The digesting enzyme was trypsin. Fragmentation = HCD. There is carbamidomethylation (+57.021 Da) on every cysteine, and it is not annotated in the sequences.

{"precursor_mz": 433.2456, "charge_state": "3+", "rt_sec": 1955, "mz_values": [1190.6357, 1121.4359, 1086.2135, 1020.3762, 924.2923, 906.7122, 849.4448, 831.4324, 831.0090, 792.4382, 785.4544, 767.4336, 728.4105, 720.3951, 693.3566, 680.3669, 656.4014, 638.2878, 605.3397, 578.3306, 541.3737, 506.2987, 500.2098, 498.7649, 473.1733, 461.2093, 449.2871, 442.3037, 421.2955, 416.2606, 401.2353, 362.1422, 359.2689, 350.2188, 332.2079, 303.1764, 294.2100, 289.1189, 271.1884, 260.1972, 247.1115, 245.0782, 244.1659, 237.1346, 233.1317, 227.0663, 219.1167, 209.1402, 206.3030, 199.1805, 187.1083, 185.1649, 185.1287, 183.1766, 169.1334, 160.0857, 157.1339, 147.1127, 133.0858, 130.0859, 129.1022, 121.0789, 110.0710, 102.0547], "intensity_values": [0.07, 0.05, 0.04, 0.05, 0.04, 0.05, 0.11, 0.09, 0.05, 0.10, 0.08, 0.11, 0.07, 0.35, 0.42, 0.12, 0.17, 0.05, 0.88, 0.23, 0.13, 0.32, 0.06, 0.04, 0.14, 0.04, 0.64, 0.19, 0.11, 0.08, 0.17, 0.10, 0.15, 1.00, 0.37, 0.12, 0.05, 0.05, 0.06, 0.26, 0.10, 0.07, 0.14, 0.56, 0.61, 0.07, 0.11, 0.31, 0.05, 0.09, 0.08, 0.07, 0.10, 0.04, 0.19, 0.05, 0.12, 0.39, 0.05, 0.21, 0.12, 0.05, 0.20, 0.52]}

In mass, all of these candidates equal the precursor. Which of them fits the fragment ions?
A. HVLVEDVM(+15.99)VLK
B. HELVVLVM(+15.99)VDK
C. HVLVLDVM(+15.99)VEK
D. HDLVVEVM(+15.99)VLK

HVLVEDVM(+15.99)VLK, labeled A. Tally of matched b and y ions: 11 for A, 3 for B, 5 for C and 6 for D.

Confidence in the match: 0.99
Peak identities:
b3	350.2188
b4	449.2871
b2	237.1346
imm. E	102.0547
b6	693.3566
y1	147.1127
b3-H2O	332.2079
y6	720.3951
y4	506.2987
a2	209.1402
y2	260.1972
b5	578.3306
y1-NH3	130.0859
imm. H	110.0710
y4-CH4SO	442.3037
y6-CH4SO	656.4014
y3	359.2689
y5-CH4SO	541.3737
y1-H2O	129.1022
y7	849.4448
internal-VM(+15.99)-CO	219.1167
a4	421.2955
internal-VM(+15.99)	247.1115
y7-H2O	831.4324
internal-ED	245.0782
internal-ED-H2O	227.0663
internal-DVM(+15.99)V	461.2093